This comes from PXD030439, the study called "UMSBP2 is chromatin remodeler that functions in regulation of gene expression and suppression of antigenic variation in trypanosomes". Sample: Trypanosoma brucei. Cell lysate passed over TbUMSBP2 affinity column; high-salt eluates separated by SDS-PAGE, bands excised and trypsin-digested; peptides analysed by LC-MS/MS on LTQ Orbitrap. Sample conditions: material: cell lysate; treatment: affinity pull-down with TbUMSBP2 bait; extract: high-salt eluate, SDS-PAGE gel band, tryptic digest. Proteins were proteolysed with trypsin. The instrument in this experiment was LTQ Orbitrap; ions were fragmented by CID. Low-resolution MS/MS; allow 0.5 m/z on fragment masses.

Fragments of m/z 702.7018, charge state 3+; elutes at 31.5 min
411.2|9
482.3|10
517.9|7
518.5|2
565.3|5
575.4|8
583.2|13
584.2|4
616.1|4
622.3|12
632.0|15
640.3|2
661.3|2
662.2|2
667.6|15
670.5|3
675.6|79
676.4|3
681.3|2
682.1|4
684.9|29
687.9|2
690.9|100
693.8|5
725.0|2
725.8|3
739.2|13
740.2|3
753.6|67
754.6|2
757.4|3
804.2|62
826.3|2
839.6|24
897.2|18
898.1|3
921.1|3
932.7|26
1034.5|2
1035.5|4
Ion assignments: {"y10": 1034.5, "y10++": 517.9, "y11++": 575.4, "y12++": 632.0, "y13++": 675.6, "y14++": 725.0, "y15++": 753.6, "y16++": 804.2, "y17++": 839.6, "y18++": 897.2, "y19++": 932.7, "y19+++": 622.3, "b8": 757.4, "b4-H2O": 411.2, "b5-H2O": 482.3, "b6-H2O": 583.2, "b7-H2O": 640.3, "b6-H2O M+1": 584.2}
Matches:
- ELADATGVSLDPNAVQHLAGK - 99%
Modifications: none | Precursor mass error: +3.9 ppm | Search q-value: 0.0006 | From protein: Uncharacterized protein (Tb06.30P15.360, Q586H9) | Residues: 123-143 | Organism: Trypanosoma brucei | Order taken from the database: E1-L2, P12-K21